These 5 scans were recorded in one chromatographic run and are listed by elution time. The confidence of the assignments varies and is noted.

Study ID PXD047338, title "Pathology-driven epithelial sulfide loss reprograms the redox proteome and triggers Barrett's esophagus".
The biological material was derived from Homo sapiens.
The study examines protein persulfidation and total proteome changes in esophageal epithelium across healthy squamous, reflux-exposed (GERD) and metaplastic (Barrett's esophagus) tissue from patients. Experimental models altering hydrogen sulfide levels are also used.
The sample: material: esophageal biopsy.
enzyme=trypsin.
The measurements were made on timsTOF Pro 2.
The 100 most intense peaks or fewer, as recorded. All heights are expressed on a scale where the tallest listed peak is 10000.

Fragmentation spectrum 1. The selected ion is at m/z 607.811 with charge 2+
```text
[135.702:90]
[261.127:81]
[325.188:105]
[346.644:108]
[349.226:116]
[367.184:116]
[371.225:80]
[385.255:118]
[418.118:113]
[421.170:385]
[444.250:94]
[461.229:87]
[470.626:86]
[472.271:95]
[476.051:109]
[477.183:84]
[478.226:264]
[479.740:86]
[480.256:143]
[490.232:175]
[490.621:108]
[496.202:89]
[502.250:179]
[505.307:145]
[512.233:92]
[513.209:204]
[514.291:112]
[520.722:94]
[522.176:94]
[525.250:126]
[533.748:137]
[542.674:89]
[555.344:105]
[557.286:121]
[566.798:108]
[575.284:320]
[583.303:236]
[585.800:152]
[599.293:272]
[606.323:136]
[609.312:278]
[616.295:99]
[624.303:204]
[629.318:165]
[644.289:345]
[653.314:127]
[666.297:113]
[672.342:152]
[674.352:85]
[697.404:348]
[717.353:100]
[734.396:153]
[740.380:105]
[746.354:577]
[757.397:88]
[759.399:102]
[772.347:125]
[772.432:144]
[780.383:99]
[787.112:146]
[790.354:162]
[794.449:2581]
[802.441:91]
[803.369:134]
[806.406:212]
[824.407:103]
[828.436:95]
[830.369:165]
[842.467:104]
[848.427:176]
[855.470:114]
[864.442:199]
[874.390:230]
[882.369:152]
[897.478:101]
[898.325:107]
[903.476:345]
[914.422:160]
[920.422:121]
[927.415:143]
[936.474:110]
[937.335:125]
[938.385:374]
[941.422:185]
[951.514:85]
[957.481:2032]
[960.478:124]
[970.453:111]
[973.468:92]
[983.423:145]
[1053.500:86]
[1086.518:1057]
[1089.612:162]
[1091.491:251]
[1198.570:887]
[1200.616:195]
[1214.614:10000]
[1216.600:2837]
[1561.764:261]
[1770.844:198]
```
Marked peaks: NPI internal (325.188); y3 (385.255); b3 (421.170); p-NH3++ (599.293); y6 (697.404); y7 (794.449); b7 (830.369); b8 (927.415); y8 (957.481); y9 (1086.518); p (1214.614)
Match: KEM[Dioxidation]PPTNPIR
Posterior probability: 0.90
Alternatives: none found
Formula: C51H87N15O17S
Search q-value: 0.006
Taxon: Homo sapiens
Order taken from the database: P5-N7, I9-R10

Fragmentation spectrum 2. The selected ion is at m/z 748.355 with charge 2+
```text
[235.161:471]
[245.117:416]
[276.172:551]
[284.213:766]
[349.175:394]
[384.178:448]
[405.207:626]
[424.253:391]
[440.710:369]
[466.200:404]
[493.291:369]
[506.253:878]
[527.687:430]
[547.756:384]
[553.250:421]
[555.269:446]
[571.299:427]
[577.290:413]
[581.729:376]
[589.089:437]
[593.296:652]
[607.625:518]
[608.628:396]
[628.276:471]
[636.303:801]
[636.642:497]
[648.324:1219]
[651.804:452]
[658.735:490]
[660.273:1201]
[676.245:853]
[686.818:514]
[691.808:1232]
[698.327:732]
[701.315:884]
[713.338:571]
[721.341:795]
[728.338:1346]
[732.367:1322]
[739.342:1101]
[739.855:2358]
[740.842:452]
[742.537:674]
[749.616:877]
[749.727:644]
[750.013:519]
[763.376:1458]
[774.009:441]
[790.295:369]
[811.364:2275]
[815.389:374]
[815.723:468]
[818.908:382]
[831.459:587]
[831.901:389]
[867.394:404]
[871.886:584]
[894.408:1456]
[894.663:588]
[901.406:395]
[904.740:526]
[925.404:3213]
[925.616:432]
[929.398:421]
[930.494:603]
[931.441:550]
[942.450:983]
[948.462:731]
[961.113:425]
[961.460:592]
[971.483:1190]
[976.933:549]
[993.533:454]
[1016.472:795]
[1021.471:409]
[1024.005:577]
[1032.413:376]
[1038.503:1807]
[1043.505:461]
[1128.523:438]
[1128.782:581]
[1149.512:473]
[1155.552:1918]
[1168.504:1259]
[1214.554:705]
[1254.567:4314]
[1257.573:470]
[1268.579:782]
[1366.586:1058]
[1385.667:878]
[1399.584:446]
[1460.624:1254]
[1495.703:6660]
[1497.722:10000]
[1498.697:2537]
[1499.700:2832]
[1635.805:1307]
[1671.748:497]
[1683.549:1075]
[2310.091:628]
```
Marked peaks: y2 (276.172); y3 (405.207); y4 (506.253); b5 (571.299); y5 (577.290); y6 (648.324); y12++ (691.808); p-H2O++ (739.342); p-NH3++ (739.855); y7 (811.364); b8-H2O (901.406); y8 (925.404); y9-NH3 (1021.471); y9 (1038.503); y10-H2O (1149.512); y11 (1254.567); p (1495.703)
Match: LQSEINM[Dioxidation]AATETR
Posterior probability: 0.90
Alternatives: none found
Formula: C59H102N18O25S
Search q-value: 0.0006
Taxon: Homo sapiens
Order taken from the database: S3-E4, T12-R13

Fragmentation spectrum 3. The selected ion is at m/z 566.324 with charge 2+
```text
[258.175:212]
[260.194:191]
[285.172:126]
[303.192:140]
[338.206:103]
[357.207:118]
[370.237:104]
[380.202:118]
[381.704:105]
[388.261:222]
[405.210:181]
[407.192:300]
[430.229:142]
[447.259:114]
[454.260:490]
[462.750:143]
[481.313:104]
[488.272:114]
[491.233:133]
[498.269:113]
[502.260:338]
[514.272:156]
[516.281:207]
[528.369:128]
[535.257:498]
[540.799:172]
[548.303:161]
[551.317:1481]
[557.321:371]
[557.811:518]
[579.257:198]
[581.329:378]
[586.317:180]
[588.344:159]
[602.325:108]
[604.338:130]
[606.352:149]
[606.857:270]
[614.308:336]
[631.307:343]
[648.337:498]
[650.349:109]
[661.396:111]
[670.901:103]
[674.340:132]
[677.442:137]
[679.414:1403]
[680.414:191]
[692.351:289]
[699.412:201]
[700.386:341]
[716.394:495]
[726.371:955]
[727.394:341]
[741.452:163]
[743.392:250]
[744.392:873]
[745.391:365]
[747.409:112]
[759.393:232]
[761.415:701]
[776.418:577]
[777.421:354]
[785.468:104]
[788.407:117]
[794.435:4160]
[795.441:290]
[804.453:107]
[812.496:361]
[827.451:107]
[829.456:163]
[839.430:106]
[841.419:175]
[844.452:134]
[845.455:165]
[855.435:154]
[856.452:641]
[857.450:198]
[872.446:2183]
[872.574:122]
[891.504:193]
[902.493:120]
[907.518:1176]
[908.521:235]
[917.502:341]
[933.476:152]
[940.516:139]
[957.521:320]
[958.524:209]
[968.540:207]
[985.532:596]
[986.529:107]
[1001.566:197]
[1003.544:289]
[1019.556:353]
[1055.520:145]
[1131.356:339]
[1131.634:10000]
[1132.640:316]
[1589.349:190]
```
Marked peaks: y2 (260.194); b3 (338.206); y3 (388.261); YQL internal (405.210); DKY internal (407.192); y7++ (454.260); y4 (551.317); p-H2O++ (557.321); p-NH3++ (557.811); b5 (581.329); y5 (679.414); y5 iso1 (680.414); a6 (716.394); b6-H2O (726.371); b6 (744.392); b6 iso1 (745.391); y6-H2O (776.418); y6-H2O iso1 (777.421); y6 (794.435); y6 iso1 (795.441); a7 (844.452); b7-NH3 (855.435); b7 (872.446); y7 (907.518); y7 iso1 (908.521); b8 (985.532); b8 iso1 (986.529); p (1131.634); p iso1 (1132.640)
Match: [Glu->pyro-Glu]-ELIDKYQLK
Posterior probability: 0.70
Alternatives: none found

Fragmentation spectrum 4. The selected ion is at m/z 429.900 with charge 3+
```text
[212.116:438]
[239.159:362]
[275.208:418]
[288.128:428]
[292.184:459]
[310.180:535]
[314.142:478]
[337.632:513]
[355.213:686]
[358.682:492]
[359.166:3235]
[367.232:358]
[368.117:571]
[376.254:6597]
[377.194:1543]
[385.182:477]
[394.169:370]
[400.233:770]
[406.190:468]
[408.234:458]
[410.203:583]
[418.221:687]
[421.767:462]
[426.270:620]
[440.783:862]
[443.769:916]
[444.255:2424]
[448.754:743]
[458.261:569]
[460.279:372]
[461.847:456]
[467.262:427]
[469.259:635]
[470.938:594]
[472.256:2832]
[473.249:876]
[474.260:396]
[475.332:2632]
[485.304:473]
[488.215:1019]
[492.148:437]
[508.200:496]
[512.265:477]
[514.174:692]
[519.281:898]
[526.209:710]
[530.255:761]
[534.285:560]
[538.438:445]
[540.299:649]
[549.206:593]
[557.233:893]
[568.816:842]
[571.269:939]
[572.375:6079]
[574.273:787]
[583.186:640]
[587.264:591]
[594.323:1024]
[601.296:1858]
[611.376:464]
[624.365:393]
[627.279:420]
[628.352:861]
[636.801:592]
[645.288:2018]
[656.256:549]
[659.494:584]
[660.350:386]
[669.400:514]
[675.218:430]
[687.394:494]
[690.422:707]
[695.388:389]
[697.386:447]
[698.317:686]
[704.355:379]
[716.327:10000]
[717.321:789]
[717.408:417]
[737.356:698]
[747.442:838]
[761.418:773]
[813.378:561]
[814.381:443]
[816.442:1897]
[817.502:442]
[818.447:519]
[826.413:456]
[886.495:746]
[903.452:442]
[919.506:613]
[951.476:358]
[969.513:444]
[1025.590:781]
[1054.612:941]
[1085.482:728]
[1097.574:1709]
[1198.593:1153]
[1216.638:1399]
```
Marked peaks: y2 (275.208); b4 (359.166); y3 (376.254); PVTK internal (426.270); b5 (472.256); y4 (475.332); y5 (572.375); b6 (601.296); y6-H2O (669.400); y6 (687.394); b7-H2O (698.317); b7 (716.327); b8 (813.378); b8 iso1 (814.381); y7 (816.442); y9-NH3 (969.513); y11 (1216.638)
Match: AFT[Dehydrated]GIEDPVTKK
Posterior probability: 0.80
Alternatives: none found

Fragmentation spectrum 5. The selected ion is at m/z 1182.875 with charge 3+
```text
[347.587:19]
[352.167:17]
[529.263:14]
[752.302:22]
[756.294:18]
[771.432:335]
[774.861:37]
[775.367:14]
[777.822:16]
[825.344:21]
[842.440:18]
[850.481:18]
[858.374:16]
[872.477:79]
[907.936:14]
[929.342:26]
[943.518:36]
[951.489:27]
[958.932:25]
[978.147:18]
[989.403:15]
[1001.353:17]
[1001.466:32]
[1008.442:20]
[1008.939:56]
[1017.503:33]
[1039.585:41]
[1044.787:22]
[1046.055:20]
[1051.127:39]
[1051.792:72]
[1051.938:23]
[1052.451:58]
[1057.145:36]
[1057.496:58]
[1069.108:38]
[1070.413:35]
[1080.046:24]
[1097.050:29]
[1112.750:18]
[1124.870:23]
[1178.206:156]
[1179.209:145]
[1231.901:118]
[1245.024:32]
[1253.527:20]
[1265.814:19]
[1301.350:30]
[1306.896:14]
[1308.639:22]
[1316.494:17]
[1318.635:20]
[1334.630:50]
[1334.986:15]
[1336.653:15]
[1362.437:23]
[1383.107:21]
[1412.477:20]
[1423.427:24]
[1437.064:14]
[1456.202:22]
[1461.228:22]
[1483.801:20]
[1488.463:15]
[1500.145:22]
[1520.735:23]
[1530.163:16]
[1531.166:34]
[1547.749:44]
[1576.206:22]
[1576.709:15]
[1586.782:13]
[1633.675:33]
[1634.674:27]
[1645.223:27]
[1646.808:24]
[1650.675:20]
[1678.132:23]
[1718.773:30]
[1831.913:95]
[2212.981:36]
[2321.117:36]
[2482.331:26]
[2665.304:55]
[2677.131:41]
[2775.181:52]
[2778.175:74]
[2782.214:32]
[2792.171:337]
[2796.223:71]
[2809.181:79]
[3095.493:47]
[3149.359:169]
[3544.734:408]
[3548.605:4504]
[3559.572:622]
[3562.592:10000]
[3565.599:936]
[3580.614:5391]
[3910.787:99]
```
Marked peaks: -
Match: unidentified